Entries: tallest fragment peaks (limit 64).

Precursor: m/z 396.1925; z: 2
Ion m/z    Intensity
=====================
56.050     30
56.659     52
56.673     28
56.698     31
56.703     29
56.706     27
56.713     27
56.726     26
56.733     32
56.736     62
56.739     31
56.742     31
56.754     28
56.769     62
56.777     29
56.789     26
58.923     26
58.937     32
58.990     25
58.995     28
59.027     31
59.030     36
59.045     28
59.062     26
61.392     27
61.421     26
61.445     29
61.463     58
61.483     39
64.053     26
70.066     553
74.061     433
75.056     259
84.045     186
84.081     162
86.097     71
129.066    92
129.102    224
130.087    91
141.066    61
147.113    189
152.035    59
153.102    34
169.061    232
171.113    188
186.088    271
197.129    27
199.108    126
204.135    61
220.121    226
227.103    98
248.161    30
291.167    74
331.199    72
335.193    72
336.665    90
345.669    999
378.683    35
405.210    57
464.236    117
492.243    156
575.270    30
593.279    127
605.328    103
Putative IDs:
1. TPEESTK, 0.99
Modifications: none
Monoisotopic mass: 790.3709 Da
Precursor mass error: -0.5 ppm
Share of listed intensity explained: 56%
Bond coverage: 6 of 6
From protein: Leucine-rich PPR motif-containing protein, mitochondrial (bsf, Q9VJ86)
Location: 1203-1209
Peak annotations:
70.066	imm P
74.061	a(1)
84.045	imm E-H2O
84.081	imm K-NH3
129.102	y(1)-H2O
130.087	y(1)-NH3
147.113	y(1)
171.113	a(2)
199.108	b(2)
227.103	int PE
248.161	y(2)
335.193	y(3)
336.665	y(6)-H2O++
345.669	y(6)++
464.236	y(4)
575.270	y(5)-H2O
593.279	y(5)
Probably mixed in: GQLSNSGK [z=2] - b(2) 186.088, y(2) 204.135, y(3) 291.167, y(4) 405.210, y(5) 492.243, y(6) 605.328

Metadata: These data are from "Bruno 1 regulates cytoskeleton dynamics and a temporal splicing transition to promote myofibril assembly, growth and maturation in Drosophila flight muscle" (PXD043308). Species sampled: Drosophila melanogaster. Sample conditions: material: flight muscle. Digestion of the proteins employed trypsin. Fragment spectra were generated by HCD and measured on Q Exactive HF.